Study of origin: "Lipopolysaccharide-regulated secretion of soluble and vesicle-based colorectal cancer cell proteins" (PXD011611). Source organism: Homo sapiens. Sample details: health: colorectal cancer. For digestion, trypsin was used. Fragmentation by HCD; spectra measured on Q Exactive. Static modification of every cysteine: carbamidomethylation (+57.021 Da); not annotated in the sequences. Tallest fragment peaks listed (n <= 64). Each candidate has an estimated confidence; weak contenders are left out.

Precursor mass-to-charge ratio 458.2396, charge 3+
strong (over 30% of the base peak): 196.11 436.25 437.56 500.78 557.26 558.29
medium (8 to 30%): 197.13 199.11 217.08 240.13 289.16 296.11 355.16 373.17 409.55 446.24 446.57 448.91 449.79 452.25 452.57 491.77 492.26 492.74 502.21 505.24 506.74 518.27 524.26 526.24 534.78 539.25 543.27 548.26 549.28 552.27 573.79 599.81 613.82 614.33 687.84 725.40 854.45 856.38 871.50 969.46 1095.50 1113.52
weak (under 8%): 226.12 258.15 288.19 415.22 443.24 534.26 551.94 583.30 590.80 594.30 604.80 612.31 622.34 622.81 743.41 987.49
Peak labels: 871.50 y7, 436.25 y7^2, 500.78 y8^2, 558.29 y9^2, 622.34 y10^2, 258.15 b2, 373.17 b3, 502.21 b4, 506.74 b8^2, 1113.52 b9, 557.26 b9^2, 491.77 y8-18^2, 492.26 y8-17^2, 549.28 y9-18^2, 240.13 b2-18, 355.16 b3-18, 1095.50 b9-18, 548.26 b9-18^2, 604.80 b10-18^2, 226.12 internal-PQ, 612.31 internal-PQRET, 725.40 internal-PQRETL
Best hit: [Formyl]-TKDEPQRETLK - 0.50; or T[Formyl]KDEPQRETLK - 0.35
From protein: CD9 antigen (CD9, P21926) | Taxon: Homo sapiens | Measured neutral mass: 1371.697 Da